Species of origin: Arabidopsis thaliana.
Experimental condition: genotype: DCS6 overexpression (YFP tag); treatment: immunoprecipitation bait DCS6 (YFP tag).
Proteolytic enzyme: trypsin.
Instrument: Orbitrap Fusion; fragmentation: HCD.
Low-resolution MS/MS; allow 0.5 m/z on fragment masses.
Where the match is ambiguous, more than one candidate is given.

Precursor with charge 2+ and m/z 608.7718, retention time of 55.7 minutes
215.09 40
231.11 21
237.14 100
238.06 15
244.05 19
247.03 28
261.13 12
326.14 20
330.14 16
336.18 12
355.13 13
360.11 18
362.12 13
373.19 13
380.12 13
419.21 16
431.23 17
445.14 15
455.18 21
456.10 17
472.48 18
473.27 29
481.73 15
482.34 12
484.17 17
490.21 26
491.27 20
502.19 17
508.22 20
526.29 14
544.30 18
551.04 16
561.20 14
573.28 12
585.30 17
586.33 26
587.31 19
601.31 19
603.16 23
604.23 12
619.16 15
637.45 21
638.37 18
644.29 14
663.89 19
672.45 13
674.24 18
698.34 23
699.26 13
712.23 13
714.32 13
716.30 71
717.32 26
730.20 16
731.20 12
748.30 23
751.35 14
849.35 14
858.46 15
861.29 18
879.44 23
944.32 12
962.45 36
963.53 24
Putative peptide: LTEEAGDYTAF
Estimated confidence: 0.99
Mods: none | Theoretical neutral mass: 1215.5295 Da | Precursor mass error: -0.4 ppm | Explained intensity: 37% | Bond coverage: 7 of 10 | Observed mass: 1215.529 Da | Peptide ends: one end was not made by the enzyme | Stretches of unproven order: L1-T2, A10-F11
Peak labels: y2 = 237.14, b7 = 716.30, b2 = 215.09, b9-H2O = 962.45, b4 = 473.27, b7 M+1 = 717.32, b9-H2O M+1 = 963.53, b7-H2O = 698.34, b8 = 879.44, b4-H2O = 455.18, b3-H2O = 326.14, b6 = 601.31, b5 = 544.30, b5-H2O = 526.29, b7-H2O M+1 = 699.26